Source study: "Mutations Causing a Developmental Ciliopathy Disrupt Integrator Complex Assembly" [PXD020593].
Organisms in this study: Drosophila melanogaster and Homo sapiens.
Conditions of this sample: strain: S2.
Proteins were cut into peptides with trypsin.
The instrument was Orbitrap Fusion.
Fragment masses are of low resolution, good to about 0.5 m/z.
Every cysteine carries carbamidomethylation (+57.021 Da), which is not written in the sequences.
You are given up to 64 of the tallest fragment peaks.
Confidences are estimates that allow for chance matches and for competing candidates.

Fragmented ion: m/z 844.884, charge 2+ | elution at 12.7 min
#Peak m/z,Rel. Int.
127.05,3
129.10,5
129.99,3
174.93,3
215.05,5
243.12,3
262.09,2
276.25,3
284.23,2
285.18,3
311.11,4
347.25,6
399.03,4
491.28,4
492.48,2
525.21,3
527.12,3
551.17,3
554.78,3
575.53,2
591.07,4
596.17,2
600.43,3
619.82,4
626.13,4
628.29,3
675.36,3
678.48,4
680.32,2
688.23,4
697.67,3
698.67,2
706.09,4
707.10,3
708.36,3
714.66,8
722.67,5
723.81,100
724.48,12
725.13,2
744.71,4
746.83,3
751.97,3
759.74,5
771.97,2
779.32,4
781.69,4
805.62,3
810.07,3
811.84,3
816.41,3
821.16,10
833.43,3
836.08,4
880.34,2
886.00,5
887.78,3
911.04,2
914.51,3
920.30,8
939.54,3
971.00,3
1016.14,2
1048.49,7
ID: LEPGEDKVDDEDATR (confidence 99%)
Calculated monoisotopic mass: 1687.7537 Da
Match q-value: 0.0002
From protein: Integrator complex subunit 5 (omd, Q9VFS6)
Position in protein: 578-592
Protein's organism: Drosophila melanogaster
Observed mass: 1687.753 Da
Order not shown by the fragments: L1-E2, P3-D6, E11-D12
Ion assignments:
| m/z | ion |
|---|---|
| 174.93 | y1 +R |
| 276.25 | y2 +T |
| 347.25 | y3 +A |
| 591.07 | y5 +ED |
| 706.09 | y6 +D |
| 821.16 | y7 +D |
| 920.30 | y8 +V |
| 1048.49 | y9 +K |
| 723.81 | y13^2 |
| 243.12 | b2 +LE |
| 688.23 | y6-18 |
| 215.05 | a2 |